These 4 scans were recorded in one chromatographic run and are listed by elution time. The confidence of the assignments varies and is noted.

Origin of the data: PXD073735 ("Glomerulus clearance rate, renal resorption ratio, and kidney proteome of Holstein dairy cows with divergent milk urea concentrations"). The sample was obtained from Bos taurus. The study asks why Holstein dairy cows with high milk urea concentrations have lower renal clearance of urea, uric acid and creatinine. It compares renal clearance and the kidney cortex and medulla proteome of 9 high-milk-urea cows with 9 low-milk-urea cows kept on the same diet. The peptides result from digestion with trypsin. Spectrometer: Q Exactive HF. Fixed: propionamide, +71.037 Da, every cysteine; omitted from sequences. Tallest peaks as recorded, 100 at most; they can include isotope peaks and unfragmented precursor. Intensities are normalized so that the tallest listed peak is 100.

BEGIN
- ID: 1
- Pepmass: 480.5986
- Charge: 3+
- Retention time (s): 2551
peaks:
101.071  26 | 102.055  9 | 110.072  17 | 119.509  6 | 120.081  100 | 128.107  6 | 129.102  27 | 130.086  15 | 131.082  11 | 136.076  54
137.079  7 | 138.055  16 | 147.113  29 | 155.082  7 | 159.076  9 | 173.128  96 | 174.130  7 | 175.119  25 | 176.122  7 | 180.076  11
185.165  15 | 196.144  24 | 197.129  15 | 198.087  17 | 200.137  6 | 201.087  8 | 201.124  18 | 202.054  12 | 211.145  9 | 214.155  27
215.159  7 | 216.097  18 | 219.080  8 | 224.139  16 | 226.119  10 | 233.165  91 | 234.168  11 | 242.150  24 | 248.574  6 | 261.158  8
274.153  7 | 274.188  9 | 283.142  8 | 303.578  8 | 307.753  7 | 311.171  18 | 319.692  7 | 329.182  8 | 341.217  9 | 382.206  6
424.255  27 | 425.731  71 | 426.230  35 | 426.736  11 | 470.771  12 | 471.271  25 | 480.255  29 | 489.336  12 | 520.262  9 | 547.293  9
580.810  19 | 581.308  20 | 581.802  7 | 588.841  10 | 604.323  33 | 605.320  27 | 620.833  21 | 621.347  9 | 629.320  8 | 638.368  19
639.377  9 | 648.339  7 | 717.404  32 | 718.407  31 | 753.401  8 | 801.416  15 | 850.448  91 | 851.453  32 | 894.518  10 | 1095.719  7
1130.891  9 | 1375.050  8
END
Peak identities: y1 +R at 175.12, y2 +V at 274.19, y5 +NHL at 638.37, y5++ at 319.69, y6 +D at 753.40, y7 +P at 850.45, y7++ at 425.73, b2 +FI at 261.16, b7 at 801.42, y5-NH3 at 621.35, y10-H2O++ at 580.81, y10-NH3++ at 581.31, a2 at 233.17, int. IQS-H2O at 311.17, int. IQS at 329.18, Q immonium at 101.07, H immonium at 110.07, F immonium at 120.08, y1 13C at 176.12, a2 13C at 234.17, y7++ 13C at 426.23, y7++ 13C2 at 426.74, y5 13C at 639.38, y7 13C at 851.45
Proposed peptide: FIQSIPDNHLVR with an M+1 precursor (confidence 99%)
Mods: none
Calculated mass: 1437.7728 Da
From protein: Dedicator of cytokinesis 5 (DOCK5, A0A3Q1MC59)
Residues: 843-854
Taxon: Bos taurus
Neutral mass: 1438.774 Da (M+1 peak)
Order not fixed by the main ion series: F1-I2, Q3-I5, N8-L10

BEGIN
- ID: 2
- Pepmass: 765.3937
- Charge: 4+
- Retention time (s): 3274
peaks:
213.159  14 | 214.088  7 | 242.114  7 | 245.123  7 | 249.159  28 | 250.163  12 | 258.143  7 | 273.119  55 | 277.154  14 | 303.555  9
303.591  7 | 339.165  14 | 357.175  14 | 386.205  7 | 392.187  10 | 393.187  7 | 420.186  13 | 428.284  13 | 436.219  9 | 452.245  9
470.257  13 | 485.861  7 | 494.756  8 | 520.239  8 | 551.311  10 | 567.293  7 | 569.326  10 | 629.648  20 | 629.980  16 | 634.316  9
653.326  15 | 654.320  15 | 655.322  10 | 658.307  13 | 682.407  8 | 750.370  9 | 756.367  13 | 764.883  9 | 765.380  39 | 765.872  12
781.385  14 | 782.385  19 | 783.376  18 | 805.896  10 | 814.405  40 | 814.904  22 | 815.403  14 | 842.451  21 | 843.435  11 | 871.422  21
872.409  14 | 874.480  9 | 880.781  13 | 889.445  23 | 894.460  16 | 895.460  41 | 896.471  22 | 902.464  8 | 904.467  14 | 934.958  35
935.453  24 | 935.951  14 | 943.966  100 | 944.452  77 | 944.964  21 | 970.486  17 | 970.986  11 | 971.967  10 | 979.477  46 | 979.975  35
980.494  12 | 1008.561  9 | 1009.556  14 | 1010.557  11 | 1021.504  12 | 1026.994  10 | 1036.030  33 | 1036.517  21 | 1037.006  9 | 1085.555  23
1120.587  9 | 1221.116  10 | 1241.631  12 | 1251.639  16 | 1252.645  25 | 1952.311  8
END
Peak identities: y8 at 904.47, y11 +HSI at 1241.63, y17++ at 943.97, y17+++ at 629.65, y18++ +A at 979.48, y18+++ at 653.33, y19++ +L at 1036.03, y20++ +V at 1085.56, y23++ +GTI at 1221.12, b3 +NSA at 273.12, b4 +F at 420.19, b9 at 889.45, b20++ at 1021.50, y2-H2O at 258.14, y14-H2O++ at 814.41, y17-H2O++ at 934.96, b9-H2O at 871.42, b9-NH3 at 872.41, b10-H2O at 970.49, b13-NH3 at 1252.65, a3 at 245.12, int. IV at 213.16, int. PSG at 242.11, int. PTGT at 357.18, int. PTGTI at 470.26, int. PTGTIV at 569.33, y17+++ 13C at 629.98, y14-H2O++ 13C at 814.90, y14-H2O++ 13C2 at 815.40, y17-H2O++ 13C at 935.45, y17-H2O++ 13C2 at 935.95, y18++ 13C at 979.98
Proposed peptide: NSAFPTGTIVLAPSGW(+15.99)TTHSISNGEKLEK (confidence 35%)
Neutral mass: 3057.546 Da

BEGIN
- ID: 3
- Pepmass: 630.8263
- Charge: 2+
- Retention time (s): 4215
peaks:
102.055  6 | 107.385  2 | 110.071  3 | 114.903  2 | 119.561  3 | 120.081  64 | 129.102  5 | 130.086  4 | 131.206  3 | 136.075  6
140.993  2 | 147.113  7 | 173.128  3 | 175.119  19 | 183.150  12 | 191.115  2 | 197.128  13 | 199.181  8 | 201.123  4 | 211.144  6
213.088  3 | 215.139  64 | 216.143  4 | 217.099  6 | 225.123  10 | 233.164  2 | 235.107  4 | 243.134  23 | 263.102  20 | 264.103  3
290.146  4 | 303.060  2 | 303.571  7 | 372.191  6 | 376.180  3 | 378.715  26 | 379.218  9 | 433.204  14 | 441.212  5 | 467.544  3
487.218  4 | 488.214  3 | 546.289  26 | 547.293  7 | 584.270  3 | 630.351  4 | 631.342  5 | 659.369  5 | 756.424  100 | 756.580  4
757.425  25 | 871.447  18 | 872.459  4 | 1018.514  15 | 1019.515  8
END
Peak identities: y1 +R at 175.12, y2 +D at 290.15, y3 +E(+14.02) at 433.20, y4 +I at 546.29, y5 +I at 659.37, y6 +P at 756.42, y6++ at 378.72, y7 +D at 871.45, y8 +F at 1018.51, b2 +EL at 243.13, b2-H2O at 225.12, b3-H2O at 372.19, b4-H2O at 487.22, b5-H2O at 584.27, a1 at 102.06, a2 at 215.14, int. PI-CO at 183.15, int. PI at 211.14, int. DP at 213.09, int. FD-CO at 235.11, int. FD at 263.10, F immonium at 120.08, a2 13C at 216.14, int. FD 13C at 264.10, y6++ 13C at 379.22, y4 13C at 547.29, y6 13C at 757.43, y8 13C at 1019.52
Proposed peptide: ELFDPIIE(+14.02)DR (confidence 90%)
Mods: methylation on E8
Calculated mass: 1259.6398 Da
From protein: Creatine kinase B-type (CKB, Q5EA61)
Residues: 87-96
Taxon: Bos taurus
Neutral mass: 1259.638 Da
Order not fixed by the main ion series: E1-L2

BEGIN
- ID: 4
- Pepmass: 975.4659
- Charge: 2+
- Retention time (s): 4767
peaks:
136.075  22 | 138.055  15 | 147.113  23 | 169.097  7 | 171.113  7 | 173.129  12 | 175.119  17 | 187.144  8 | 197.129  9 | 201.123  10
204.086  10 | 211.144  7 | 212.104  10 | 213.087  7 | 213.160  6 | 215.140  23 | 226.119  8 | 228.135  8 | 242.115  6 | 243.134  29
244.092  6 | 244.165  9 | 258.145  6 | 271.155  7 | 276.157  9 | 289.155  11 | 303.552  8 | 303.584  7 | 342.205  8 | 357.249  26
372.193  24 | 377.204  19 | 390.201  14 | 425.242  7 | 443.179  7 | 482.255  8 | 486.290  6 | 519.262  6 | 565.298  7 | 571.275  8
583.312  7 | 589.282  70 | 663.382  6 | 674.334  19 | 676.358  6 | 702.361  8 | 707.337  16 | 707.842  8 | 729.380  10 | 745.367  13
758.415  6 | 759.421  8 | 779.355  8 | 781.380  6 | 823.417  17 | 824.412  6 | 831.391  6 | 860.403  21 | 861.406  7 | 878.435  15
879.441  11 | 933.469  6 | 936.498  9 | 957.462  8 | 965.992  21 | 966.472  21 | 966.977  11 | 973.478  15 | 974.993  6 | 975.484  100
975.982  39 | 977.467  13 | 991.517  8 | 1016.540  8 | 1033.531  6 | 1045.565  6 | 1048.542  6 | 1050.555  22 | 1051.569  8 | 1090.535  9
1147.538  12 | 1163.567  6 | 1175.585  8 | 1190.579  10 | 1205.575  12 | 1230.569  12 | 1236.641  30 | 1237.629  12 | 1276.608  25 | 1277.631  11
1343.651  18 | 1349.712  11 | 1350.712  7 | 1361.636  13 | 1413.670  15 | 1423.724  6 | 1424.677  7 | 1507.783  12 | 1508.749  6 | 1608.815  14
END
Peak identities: y1 +K at 147.11, y2 +E at 276.16, y3 +T at 377.20, y5 +PD at 589.28, y6 +L at 702.36, y8 +CT at 977.47, y9 +I at 1090.54, y10 +D at 1205.58, y11 +A at 1276.61, y12 +H at 1413.67, y12++ at 707.34, y14++ +TF at 831.39, b2 +(+27.99)-LF at 289.16, b3 +T at 390.20, b5 +FH at 674.33, b6 +A at 745.37, b7 +D at 860.40, b8 +I at 973.48, b9 +C at 1147.54, b11 +TL at 1361.64, y2-H2O at 258.15, y5-H2O at 571.28, b3-H2O at 372.19, b4-H2O at 519.26, b10-H2O at 1230.57, b11-H2O at 1343.65, prec-H2O++ at 966.47, int. PDTE at 443.18, y12++ 13C at 707.84, b7 13C at 861.41, prec-H2O++ 13C at 966.98
Proposed peptide: (+27.99)-LFTFHADICTLPDTEK (confidence 80%)
Neutral mass: 1948.917 Da